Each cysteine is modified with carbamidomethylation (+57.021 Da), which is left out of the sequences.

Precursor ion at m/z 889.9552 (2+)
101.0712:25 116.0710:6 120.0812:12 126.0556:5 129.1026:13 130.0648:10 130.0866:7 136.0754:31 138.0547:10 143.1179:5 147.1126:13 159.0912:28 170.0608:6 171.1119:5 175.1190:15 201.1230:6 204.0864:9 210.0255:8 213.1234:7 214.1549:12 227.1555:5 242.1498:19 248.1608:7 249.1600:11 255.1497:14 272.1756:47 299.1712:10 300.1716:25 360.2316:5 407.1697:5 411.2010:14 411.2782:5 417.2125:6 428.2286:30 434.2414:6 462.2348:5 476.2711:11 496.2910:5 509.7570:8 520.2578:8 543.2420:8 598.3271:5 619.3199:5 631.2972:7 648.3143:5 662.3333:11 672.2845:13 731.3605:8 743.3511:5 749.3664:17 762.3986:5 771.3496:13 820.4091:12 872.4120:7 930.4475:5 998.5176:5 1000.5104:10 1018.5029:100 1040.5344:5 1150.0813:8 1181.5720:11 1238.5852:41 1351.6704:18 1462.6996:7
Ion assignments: 101.0712 -> immonium Q; 129.1026 -> y1-H2O; 130.0866 -> y1-NH3; 136.0754 -> immonium Y; 143.1179 -> int LG-CO; 147.1126 -> y1; 159.0912 -> immonium W; 171.1119 -> int LG; 201.1230 -> int VT; 214.1549 -> int LQ-CO; 242.1498 -> int LQ; 248.1608 -> y2; 272.1756 -> a2; 299.1712 -> int QLG; 300.1716 -> b2; 411.2010 -> b3-NH3; 428.2286 -> b3; 462.2348 -> int QLGY; 476.2711 -> y4; 509.7570 -> y10^2; 543.2420 -> int PTASGE; 598.3271 -> b5; 662.3333 -> y6; 731.3605 -> y7-H2O; 749.3664 -> y7; 820.4091 -> y8; 1018.5029 -> y10; 1181.5720 -> y11; 1238.5852 -> y12; 1351.6704 -> y13; 1462.6996 -> y14-NH3
Best hit: WLQLGYPTASGEEVTK
ID confidence: 0.99
Modifications: none
Share of listed intensity explained: 69%
Backbone bonds with an ion: 11 of 15
Residues the ladder does not order: W1-L2, P7-T8, G11-E12, E13-V14

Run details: The material is from Dreissena rostriformis bugensis. Experimental condition: material: digestive gland. The digestion used trypsin. The experiment used Q Exactive HF-X as its mass spectrometer.